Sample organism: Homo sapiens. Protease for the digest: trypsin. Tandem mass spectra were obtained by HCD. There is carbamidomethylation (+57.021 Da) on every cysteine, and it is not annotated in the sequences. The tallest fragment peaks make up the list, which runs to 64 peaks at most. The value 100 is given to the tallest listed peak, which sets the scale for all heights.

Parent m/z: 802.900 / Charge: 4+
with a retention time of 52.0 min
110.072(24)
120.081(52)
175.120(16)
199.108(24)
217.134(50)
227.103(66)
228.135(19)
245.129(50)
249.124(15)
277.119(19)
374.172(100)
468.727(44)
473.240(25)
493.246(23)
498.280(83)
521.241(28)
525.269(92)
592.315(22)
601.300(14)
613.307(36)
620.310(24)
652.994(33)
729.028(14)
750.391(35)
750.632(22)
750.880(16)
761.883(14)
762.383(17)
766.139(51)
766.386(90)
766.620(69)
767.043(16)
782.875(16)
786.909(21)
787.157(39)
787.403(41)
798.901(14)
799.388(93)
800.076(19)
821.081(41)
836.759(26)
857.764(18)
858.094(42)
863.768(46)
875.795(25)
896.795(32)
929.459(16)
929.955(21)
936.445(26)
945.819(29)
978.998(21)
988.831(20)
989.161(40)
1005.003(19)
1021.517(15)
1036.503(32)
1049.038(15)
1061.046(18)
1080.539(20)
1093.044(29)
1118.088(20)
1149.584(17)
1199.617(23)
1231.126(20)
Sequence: FPEFVQYLLDVHRPVGM[Oxidation]DIHWDHVSR
Match confidence: 98%
Cleavages seen: 18 of 25
Protein match: Carbohydrate sulfotransferase 8 (CHST8, Q9H2A9)
Protein's organism: Homo sapiens
Order not shown by the fragments: H12-R13, P14-D18, H23-S25
Identified fragments: 110.072: imm. H | 120.081: imm. F | 175.120: y1 | 199.108: PE-CO internal | 217.134: a2 | 227.103: PE internal | 228.135: VQ internal | 245.129: b2 | 249.124: EF-CO internal | 277.119: EF internal | 374.172: b3 | 468.727: y7++ | 473.240: PEFV internal | 493.246: a4 | 498.280: y4 | 521.241: b4 | 525.269: y8++ | 592.315: a5 | 601.300: PEFVQ internal | 613.307: y5 | 620.310: b5 | 652.994: y16+++ | 729.028: y18+++ | 766.139: y25++++ | 766.386: y25++++ isotope | 782.875: y13++ | 799.388: y6 | 821.081: y20+++ | 863.768: y21+++ | 896.795: y22+++ | 929.459: y15++ | 929.955: y15++ isotope | 936.445: y7 | 945.819: y23+++ | 988.831: y24+++ | 989.161: y24+++ isotope | 1036.503: y17++ | 1061.046: y18-CH4SO++ | 1080.539: b18++ | 1093.044: y18++ | 1149.584: y19++ | 1231.126: y20++